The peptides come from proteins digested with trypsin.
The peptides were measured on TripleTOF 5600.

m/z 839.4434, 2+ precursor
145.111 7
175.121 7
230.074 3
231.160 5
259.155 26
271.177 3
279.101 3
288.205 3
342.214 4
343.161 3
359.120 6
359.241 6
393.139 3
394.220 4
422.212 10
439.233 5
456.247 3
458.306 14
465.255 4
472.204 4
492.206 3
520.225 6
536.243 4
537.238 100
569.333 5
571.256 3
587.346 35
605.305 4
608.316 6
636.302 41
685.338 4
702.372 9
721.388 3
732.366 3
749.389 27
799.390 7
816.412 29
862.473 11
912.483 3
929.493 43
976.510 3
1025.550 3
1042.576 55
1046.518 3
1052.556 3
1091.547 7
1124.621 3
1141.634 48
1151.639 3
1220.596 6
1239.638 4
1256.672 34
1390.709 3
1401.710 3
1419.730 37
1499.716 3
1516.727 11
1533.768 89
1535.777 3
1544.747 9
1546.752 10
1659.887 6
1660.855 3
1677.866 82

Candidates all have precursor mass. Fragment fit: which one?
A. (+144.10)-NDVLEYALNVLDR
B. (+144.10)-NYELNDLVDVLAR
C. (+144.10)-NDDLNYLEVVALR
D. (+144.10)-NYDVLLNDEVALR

D.

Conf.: secure
Marked peaks:
- 175.121: y1 +R
- 288.205: y2 +L
- 359.241: y3 +A
- 458.306: y4 +V
- 587.346: y5 +E
- 702.372: y6 +D
- 816.412: y7 +N
- 929.493: y8 +L
- 465.255: y8^2+
- 1042.576: y9 +L
- 1141.634: y10 +V
- 1256.672: y11 +D
- 1419.730: y12 +Y
- 259.155: b1 +(+144.10)-N
- 422.212: b2 +Y
- 537.238: b3 +D
- 636.302: b4 +V
- 749.389: b5 +L
- 862.473: b6 +L
- 976.510: b7 +N
- 1091.547: b8 +D
- 1220.596: b9 +E
- 1390.709: b11 +VA
- 271.177: y2-17
- 342.214: y3-17
- 569.333: y5-18
- 685.338: y6-17
- 799.390: y7-17
- 912.483: y8-17
- 456.247: y8-18^2+
- 1025.550: y9-17
- 1124.621: y10-17
- 1239.638: y11-17
- 1401.710: y12-18
- 520.225: b3-17
- 732.366: b5-17
- 231.160: a1
- 394.220: a2
- 230.074: internal ND
- 343.161: internal LND